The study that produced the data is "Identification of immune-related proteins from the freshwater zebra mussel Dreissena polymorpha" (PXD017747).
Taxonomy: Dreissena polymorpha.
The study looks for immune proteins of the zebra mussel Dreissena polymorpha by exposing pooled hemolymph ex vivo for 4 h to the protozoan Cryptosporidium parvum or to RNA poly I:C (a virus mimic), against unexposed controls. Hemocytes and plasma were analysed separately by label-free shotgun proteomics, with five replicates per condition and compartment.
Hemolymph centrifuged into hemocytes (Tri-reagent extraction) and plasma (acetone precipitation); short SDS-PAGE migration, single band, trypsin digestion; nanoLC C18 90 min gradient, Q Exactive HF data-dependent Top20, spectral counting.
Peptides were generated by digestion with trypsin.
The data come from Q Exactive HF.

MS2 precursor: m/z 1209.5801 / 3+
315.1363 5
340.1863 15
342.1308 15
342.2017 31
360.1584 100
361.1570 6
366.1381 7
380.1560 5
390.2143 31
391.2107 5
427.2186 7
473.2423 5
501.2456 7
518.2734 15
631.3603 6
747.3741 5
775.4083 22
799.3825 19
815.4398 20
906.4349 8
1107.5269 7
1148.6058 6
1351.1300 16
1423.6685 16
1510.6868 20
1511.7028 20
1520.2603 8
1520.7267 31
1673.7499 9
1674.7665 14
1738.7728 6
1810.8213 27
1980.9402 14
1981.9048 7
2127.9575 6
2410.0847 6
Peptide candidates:
#1 DMLLDPELSSAVDIFGIHYSSTQSNMGSLQWGK	0.90
Mods: none | Explained intensity: 72% | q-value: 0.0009 | Measured neutral mass: 3625.718 Da | Order taken from the database: D1-L3, D5-I14, G16-I17, S21-Q23, S24-N25, G27-S28, W31-K33
Matched peaks:
390.2143	y3
518.2734	y4
631.3603	y5
775.4083	y7
906.4349	y8
1107.5269	y10
1423.6685	y13
1510.6868	y14
1673.7499	y15
1810.8213	y16
1980.9402	y18
2127.9575	y19
360.1584	b3
473.2423	b4
501.2456	y4-NH3
1511.7028	y28-NH3 2+
340.1863	int PEL
342.1308	int DPE
342.2017	int LLD
427.2186	int PELS
1674.7665	y15 isotope